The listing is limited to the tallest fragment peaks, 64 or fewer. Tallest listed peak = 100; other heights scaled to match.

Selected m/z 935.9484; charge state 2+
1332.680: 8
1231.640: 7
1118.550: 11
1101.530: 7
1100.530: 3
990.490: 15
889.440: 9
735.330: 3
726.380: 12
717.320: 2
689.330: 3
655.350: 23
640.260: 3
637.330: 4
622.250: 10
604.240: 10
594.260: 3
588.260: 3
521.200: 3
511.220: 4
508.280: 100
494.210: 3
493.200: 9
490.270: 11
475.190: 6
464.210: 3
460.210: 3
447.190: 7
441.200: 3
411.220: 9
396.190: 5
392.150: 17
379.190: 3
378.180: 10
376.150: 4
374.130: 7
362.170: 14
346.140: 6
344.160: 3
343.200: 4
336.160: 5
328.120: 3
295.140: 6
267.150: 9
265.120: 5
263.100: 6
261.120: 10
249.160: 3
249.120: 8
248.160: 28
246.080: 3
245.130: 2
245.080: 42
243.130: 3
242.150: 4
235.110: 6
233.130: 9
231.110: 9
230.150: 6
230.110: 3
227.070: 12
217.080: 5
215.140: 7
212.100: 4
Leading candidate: EDFFTLQTYAFPYTK
Confidence: confident
Modifications: none | Formula: C91H123N17O26 | Calculated mass: 1869.8825 Da | Precursor error: -0.1 ppm | Explained intensity: 73% | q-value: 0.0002 | Organism: Rattus norvegicus | Neutral mass: 1869.882 Da | Specificity: one end was not made by the enzyme | Order not shown by the fragments: E1-D2, T14-K15
Peak labels:
  508.28 y4
  245.08 b2
  248.16 y2
  655.35 y5
  392.15 b3
  990.49 y8
  362.17 int. PYT
  726.38 y6
  227.07 b2-H2O
  490.27 y4-H2O
  1118.55 y9
  378.18 int. FFT-H2O
  622.25 b5-H2O
  889.44 y7
  411.22 y3
  1332.68 y11
  1101.53 y9-NH3
  215.14 int. TL
  1231.64 y10
  374.13 b3-H2O
  230.15 y2-H2O
  263.10 int. DF
  265.12 int. TY
  217.08 a2
  396.19 int. FFT
  637.33 y5-H2O
  242.15 int. LQ
  511.22 int. DFFT
  464.21 int. QTYA
  1100.53 y9-H2O
  344.16 int. PYT-H2O
  735.33 b6-H2O
  640.26 b5
  521.20 b4-H2O
  245.13 int. FP

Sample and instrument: The sample comes from Rattus norvegicus. Proteins were subjected to digestion with trypsin. The instrument was Q Exactive HF-X.